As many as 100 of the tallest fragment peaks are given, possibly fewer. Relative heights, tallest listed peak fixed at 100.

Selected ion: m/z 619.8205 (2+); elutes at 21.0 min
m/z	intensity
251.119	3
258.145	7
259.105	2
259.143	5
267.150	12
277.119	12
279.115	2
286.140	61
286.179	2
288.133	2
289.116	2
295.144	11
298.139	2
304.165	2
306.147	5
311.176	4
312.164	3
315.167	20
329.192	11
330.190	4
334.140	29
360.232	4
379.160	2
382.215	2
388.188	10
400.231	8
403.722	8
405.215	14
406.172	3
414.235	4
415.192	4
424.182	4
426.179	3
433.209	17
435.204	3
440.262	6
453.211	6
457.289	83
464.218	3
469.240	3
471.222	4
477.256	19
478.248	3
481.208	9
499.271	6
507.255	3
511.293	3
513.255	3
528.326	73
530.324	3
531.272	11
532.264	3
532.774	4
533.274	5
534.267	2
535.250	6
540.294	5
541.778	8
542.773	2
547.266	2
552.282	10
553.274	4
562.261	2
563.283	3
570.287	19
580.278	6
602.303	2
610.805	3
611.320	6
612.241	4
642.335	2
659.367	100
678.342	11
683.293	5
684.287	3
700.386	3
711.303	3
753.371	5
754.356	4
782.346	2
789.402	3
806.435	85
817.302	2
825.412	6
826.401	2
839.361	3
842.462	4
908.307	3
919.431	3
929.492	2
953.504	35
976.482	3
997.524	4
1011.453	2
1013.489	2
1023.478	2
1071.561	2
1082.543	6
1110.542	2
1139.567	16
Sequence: VGEFFMAPGRK
Confidence: 99%
Mods: none; Intensity explained: 71%; Cleavages seen: 8 of 10; Measured neutral mass: 1237.626 Da
Interpreted peaks:
251.119 internal FM-CO
258.145 a3
267.150 internal FF-CO
277.119 internal EF
279.115 internal FM
286.140 b3
295.144 internal FF
330.190 y6++
334.140 internal GEF
360.232 y3
403.722 y7++
405.215 a4
433.209 b4
440.262 y4-NH3
457.289 y4
477.256 y8++
481.208 internal GEFF
528.326 y5
532.774 y9-H2O++
533.274 y9-H2O++ 13C
541.778 y9++
552.282 a5
562.261 b5-H2O
570.287 y10++
580.278 b5
642.335 y6-NH3
659.367 y6
789.402 y7-NH3
806.435 y7
953.504 y8
1082.543 y9
1139.567 y10

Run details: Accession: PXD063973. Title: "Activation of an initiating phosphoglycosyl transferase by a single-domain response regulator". Species of origin: Myxococcus xanthus DK 1622. Conditions of this sample: strain: DK1622 background; material: cells. Digest: trypsin. The instrument in this experiment was Orbitrap Exploris 480; ions were fragmented by HCD.